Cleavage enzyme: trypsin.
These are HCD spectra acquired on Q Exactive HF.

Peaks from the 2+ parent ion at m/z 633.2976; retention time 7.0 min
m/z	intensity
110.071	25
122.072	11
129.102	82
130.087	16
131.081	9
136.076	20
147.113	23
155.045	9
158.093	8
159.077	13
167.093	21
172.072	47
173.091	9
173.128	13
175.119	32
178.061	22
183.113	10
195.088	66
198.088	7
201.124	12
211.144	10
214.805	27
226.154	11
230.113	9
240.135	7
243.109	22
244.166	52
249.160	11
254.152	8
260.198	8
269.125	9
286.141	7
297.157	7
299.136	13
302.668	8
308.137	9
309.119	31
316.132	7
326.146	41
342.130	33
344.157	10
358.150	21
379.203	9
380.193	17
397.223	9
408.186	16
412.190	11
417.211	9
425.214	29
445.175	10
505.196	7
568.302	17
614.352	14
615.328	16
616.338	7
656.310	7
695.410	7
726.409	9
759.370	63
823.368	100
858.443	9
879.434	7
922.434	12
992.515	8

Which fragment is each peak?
[(129.102, "y1-H2O+"), (130.087, "y1-NH3+"), (147.113, "y1+"), (155.045, "b2-NH3+"), (172.072, "b2+"), (243.109, "b3+"), (316.132, "int(PAM(+15.99))"), (326.146, "b4-H2O+"), (344.157, "b4+"), (379.203, "y3+"), (412.190, "y7++"), (425.214, "b5-H2O+"), (445.175, "int(PAM(+15.99)E)"), (759.370, "y7-CH4SO+"), (823.368, "y7+"), (858.443, "y8-CH4SO+"), (922.434, "y8+")]

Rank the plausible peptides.
GNATVPAM(+15.99)EMTK (95%)

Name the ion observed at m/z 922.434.
That's y8+ at m/z 922.434, in other words the last 8 residues (VPAMEMTK), charge 1+.

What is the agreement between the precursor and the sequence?
By calculation the m/z is 633.2969, which means an error of +1.2 ppm.